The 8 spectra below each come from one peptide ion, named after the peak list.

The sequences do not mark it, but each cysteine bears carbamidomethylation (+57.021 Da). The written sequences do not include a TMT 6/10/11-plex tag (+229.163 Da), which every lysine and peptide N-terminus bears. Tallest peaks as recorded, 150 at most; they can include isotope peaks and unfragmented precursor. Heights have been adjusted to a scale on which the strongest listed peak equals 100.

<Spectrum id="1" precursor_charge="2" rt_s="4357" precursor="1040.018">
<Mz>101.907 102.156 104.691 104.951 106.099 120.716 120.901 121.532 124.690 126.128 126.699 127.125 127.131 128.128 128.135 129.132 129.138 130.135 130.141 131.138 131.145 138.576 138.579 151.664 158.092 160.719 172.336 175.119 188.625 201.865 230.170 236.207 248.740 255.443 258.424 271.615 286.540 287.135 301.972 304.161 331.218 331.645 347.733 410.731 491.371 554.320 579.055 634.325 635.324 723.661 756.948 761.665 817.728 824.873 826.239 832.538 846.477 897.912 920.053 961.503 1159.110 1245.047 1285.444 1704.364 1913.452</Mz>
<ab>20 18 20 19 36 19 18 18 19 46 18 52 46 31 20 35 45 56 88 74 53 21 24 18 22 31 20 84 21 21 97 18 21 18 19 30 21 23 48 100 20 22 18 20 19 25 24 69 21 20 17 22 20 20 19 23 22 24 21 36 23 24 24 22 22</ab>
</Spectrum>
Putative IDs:
#1 TTSDVLDIQTEEVDER (confidence 90%)
Annotation:
reporter	126.128
reporter	127.125
reporter	127.131
reporter	128.128
reporter	128.135
reporter	129.132
reporter	129.138
reporter	130.135
reporter	130.141
reporter	131.138
reporter	131.145
y1-NH3	158.092
y1	175.119
tag ion	230.170
y2-NH3	287.135
y2	304.161
b1	331.218
b4	634.325
b4 iso1	635.324
b6	846.477
b7	961.503

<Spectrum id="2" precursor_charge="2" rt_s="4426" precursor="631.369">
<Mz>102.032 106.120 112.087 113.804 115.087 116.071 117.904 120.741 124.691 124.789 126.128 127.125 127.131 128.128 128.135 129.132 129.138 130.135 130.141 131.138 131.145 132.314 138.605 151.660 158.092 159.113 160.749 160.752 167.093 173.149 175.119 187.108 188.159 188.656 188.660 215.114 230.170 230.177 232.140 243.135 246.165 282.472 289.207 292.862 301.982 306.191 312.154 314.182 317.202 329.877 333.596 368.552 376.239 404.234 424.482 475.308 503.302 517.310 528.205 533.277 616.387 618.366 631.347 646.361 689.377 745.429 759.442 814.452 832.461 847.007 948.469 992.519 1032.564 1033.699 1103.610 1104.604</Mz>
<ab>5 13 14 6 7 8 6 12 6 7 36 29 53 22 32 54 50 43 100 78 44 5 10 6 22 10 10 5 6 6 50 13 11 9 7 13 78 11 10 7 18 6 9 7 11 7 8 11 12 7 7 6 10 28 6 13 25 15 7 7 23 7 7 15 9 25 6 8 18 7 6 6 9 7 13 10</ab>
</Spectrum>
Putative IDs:
#1 SSVIESVVGR (confidence 99%)
Annotation:
Imm-R-NH3	112.087
reporter	126.128
reporter	127.125
reporter	127.131
reporter	128.128
reporter	128.135
reporter	129.132
reporter	129.138
reporter	130.135
reporter	130.141
reporter	131.138
reporter	131.145
y1-NH3	158.092
internal SV-CO	159.113
y1	175.119
internal SV	187.108
y2-NH3	215.114
tag ion	230.170
y2	232.140
internal IE	243.135
a1	289.207
y3-NH3	314.182
b1	317.202
a2	376.239
b2	404.234
a3	475.308
b3	503.302
y5	517.310
b4	616.387
b5	745.429
y7	759.442
b6-H2O	814.452
b6	832.461

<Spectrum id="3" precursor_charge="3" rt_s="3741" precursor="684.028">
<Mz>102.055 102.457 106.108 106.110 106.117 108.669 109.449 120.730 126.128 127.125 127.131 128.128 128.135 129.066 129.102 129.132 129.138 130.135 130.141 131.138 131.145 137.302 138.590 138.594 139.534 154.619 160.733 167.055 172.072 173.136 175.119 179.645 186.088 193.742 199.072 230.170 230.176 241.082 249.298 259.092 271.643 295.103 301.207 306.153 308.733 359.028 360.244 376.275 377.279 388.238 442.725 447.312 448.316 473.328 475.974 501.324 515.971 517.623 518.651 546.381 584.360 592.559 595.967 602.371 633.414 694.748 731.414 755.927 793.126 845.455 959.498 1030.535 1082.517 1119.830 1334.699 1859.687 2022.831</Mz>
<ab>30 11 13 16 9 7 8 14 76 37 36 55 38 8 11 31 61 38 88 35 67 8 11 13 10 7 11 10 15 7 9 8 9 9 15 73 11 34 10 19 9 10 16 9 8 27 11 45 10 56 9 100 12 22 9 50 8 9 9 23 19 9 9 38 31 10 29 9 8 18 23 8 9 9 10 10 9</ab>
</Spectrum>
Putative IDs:
#1 ASITENGGAEEESVAK (confidence 99%)
Annotation:
Imm-E	102.055
reporter	126.128
reporter	127.125
reporter	127.131
reporter	128.128
reporter	128.135
internal GA	129.066
reporter	129.132
reporter	129.138
reporter	130.135
reporter	130.141
reporter	131.138
reporter	131.145
internal NG	172.072
internal GGA	186.088
tag ion	230.170
internal EE-H2O	241.082
internal EE	259.092
b1	301.207
a2	360.244
y1	376.275
y1 iso1	377.279
b2	388.238
y2	447.312
y2 iso1	448.316
a3	473.328
b3	501.324
y3	546.381
b4-H2O	584.360
b4	602.371
y4	633.414
b5	731.414
b6	845.455
b8	959.498
b9	1030.535

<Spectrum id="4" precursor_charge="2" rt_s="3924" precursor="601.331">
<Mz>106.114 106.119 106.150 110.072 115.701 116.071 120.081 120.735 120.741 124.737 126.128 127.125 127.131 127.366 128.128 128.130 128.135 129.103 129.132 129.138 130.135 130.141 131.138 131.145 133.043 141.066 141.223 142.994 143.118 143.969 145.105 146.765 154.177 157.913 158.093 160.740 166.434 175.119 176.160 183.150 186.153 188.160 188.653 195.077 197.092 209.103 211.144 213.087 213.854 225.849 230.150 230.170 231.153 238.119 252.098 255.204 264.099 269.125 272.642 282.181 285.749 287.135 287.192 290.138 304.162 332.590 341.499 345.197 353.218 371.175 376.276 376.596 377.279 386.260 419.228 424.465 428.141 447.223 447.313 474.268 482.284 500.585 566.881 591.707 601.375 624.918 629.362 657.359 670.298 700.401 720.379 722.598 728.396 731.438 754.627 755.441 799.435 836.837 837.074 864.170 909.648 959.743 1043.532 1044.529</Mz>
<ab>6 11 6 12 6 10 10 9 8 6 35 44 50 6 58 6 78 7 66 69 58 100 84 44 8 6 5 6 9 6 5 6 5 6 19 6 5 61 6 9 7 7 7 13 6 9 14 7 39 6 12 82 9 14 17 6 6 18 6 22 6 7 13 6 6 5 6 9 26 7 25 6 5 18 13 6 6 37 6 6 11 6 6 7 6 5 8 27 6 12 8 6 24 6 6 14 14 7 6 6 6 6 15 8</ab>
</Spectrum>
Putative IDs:
#1 GCPLAAVER (confidence 99%)
Annotation:
reporter	126.128
reporter	127.125
reporter	127.131
reporter	128.128
reporter	128.130
reporter	128.135
reporter	129.132
reporter	129.138
reporter	130.135
reporter	130.141
reporter	131.138
reporter	131.145
Imm-C(cam)	133.043
y1-NH3	158.093
y1	175.119
tag ion	230.170
internal PLA	282.181
y2-NH3	287.135
b1	287.192
y2	304.162
internal PLAA	353.218
internal CPL	371.175
a2	419.228
b2	447.223
y4	474.268
a4	629.362
b4	657.359
a5	700.401
b5	728.396
y7	755.441
b6	799.435

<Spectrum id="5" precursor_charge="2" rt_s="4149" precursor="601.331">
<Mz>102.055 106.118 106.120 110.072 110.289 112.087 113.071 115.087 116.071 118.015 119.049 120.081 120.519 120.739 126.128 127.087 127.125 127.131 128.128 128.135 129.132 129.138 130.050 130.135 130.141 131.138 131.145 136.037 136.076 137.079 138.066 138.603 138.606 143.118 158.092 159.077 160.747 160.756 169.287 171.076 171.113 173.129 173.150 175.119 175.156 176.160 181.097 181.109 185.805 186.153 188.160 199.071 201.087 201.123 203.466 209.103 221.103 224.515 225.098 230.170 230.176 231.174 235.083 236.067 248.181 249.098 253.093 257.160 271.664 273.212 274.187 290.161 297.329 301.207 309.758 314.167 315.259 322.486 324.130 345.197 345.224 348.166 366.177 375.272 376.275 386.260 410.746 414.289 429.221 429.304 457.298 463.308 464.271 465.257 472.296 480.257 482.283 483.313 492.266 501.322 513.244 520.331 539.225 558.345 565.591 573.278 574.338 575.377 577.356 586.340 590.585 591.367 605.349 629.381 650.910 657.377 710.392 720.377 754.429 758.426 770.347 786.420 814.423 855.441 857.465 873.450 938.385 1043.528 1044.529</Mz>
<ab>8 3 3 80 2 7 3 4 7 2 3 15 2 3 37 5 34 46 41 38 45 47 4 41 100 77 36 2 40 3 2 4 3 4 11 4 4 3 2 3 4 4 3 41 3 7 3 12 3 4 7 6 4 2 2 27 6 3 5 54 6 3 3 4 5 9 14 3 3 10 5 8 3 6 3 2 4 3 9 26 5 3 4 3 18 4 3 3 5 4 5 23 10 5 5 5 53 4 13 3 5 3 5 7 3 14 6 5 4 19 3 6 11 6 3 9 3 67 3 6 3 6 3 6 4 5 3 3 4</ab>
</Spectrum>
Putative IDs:
#1 DFLDHAVR (confidence 99%)
Annotation:
Imm-H	110.072
Imm-R-NH3	112.087
Imm-F	120.081
reporter	126.128
reporter	127.125
reporter	127.131
reporter	128.128
reporter	128.135
reporter	129.132
reporter	129.138
reporter	130.135
reporter	130.141
reporter	131.138
reporter	131.145
y1-NH3	158.092
y1	175.119
tag ion	230.170
tag ion iso1	231.174
y2-NH3	257.160
y2	274.187
internal DHA	324.130
b1	345.197
y3	345.224
internal LDH	366.177
b5^2+	429.221
a2	464.271
y4-NH3	465.257
y4	482.283
b2	492.266
internal FLDH	513.244
a3	577.356
b3	605.349
y6	710.392
b4	720.377
y7	857.465

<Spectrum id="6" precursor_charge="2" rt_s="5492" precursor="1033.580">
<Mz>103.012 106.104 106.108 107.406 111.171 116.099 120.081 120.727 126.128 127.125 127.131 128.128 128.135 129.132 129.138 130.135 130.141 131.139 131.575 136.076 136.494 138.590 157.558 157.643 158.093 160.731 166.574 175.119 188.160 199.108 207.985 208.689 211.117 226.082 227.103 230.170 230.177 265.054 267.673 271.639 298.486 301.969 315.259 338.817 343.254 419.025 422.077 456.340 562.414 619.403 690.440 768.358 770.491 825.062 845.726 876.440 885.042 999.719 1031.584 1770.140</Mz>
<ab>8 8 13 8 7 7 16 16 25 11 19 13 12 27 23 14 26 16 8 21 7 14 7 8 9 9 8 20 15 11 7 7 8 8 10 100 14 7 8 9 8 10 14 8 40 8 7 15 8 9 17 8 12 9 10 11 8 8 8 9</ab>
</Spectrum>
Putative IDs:
#1 LIYAYNVDDIQQLIR (confidence 90%)
Annotation:
reporter	126.128
reporter	127.125
reporter	127.131
reporter	128.128
reporter	128.135
reporter	129.132
reporter	129.138
reporter	130.135
reporter	130.141
reporter	131.139
Imm-Y	136.076
y1-NH3	158.093
y1	175.119
tag ion	230.170
a1	315.259
b1	343.254
b2	456.340
b3	619.403
b4	690.440
y6	770.491

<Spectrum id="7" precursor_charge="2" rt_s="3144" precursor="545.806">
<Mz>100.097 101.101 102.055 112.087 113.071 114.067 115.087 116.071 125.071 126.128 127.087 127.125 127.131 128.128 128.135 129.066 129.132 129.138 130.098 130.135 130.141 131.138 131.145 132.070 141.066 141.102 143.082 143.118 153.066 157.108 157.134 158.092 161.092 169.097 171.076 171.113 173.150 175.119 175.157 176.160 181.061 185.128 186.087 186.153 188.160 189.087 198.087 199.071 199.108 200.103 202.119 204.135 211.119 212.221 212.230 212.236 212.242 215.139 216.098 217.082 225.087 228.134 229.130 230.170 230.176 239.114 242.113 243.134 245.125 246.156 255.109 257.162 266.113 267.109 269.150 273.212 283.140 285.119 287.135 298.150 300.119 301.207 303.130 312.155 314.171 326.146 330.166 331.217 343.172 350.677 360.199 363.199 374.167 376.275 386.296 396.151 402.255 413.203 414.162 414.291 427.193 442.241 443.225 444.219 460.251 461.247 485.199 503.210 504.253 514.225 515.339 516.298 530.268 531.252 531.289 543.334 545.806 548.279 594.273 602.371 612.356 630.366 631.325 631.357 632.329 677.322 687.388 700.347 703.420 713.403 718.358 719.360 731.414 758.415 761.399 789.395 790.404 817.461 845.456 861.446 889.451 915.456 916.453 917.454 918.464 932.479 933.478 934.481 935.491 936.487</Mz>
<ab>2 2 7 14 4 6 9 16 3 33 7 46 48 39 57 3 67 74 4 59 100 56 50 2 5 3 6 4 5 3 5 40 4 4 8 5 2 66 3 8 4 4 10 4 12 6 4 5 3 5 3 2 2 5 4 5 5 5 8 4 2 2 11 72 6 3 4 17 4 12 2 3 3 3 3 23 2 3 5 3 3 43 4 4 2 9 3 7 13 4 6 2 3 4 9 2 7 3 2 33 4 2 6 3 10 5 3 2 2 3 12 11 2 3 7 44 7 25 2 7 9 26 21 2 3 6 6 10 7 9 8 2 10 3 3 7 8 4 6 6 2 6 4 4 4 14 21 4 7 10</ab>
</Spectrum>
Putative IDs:
#1 ALESTNAR (confidence 99%)
Annotation:
Imm-E	102.055
Imm-R-NH3	112.087
reporter	126.128
reporter	127.125
reporter	127.131
reporter	128.128
reporter	128.135
reporter	129.132
reporter	129.138
reporter	130.135
reporter	130.141
reporter	131.138
reporter	131.145
y1-H2O	157.108
y1-NH3	158.092
internal ST-CO	161.092
internal ST-H2O	171.076
y1	175.119
internal NA	186.087
internal ST	189.087
internal TN-H2O	198.087
internal ES-H2O	199.071
internal LE-CO	215.139
internal TN	216.098
internal ES	217.082
y2-NH3	229.130
tag ion	230.170
internal LE	243.134
y2	246.156
a1	273.212
internal STN-H2O	285.119
internal TNA	287.135
b1	301.207
internal STN	303.130
internal LES-H2O	312.155
internal LES	330.166
y3-NH3	343.172
y3	360.199
internal STNA	374.167
a2	386.296
b2	414.291
y4-NH3	444.219
y4	461.247
a3	515.339
y5-H2O	530.268
y5-NH3	531.252
b3	543.334
parent^2+	545.806
y5	548.279
a4	602.371
b4-H2O	612.356
b4	630.366
y6	677.322
a5	703.420
b5-H2O	713.403
b5	731.414
y7	790.404
a6	817.461
b6	845.456

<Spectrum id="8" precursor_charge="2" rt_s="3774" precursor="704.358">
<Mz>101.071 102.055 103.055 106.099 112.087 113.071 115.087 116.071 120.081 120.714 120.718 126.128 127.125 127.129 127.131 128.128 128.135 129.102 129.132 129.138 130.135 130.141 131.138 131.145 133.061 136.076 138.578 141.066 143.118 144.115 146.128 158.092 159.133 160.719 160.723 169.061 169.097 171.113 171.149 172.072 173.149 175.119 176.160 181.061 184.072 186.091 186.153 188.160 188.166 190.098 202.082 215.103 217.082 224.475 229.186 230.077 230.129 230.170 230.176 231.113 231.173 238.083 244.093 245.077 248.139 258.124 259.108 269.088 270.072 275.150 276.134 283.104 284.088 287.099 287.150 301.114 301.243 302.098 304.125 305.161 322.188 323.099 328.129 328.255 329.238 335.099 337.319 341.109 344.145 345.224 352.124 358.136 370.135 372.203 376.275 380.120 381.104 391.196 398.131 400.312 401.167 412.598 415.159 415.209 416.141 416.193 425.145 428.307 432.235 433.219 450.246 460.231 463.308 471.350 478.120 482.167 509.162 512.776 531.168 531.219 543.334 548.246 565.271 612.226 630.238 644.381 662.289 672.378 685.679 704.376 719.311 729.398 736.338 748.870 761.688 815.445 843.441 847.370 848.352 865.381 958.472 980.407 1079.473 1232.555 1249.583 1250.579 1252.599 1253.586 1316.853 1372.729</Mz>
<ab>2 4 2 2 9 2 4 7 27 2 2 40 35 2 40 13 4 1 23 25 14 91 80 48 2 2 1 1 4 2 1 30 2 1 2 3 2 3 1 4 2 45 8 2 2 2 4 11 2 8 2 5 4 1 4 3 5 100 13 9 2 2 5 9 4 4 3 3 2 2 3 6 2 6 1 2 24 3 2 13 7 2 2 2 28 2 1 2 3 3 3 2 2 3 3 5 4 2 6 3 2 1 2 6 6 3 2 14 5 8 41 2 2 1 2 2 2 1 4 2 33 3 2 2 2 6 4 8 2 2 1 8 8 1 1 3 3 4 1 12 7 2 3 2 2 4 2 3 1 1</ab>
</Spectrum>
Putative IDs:
#1 VVDEGNDQFR (confidence 99%)
Annotation:
Imm-Q	101.071
Imm-E	102.055
Imm-R-NH3	112.087
Imm-F	120.081
reporter	126.128
reporter	127.125
reporter	127.129
reporter	127.131
reporter	128.128
reporter	128.135
reporter	129.132
reporter	129.138
reporter	130.135
reporter	130.141
reporter	131.138
reporter	131.145
y1-NH3	158.092
internal GN	172.072
y1	175.119
internal ND-CO	202.082
internal VD	215.103
internal DE-CO	217.082
internal ND	230.077
tag ion	230.170
tag ion iso1	231.173
internal DQ	244.093
internal DE	245.077
internal QF-CO	248.139
internal QF	276.134
internal EGN-H2O	283.104
internal DEG-H2O	284.088
internal GND	287.099
internal EGN	301.114
a1	301.243
internal DEG	302.098
y2-NH3	305.161
y2	322.188
b1	329.238
internal VDE	344.145
internal NDQ	358.136
a2	400.312
internal VDEG	401.167
internal GNDQ	415.159
internal DEGN	416.141
b2	428.307
y3-H2O	432.235
y3-NH3	433.219
y3	450.246
b3	543.334
y4-NH3	548.246
y4	565.271
a4	644.381
y5-NH3	662.289
b4	672.378
y6-NH3	719.311
b5	729.398
y6	736.338
a6	815.445
b6	843.441
y7-H2O	847.370
y7-NH3	848.352
y7	865.381
b7	958.472
y8	980.407
y9	1079.473

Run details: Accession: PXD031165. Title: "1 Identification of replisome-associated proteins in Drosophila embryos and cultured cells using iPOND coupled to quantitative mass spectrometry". Species sampled: Drosophila melanogaster. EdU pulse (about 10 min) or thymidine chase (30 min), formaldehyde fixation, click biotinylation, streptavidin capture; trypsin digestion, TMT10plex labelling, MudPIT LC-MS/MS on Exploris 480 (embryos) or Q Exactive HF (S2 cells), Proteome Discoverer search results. The protease used was trypsin. Fragmentation by HCD.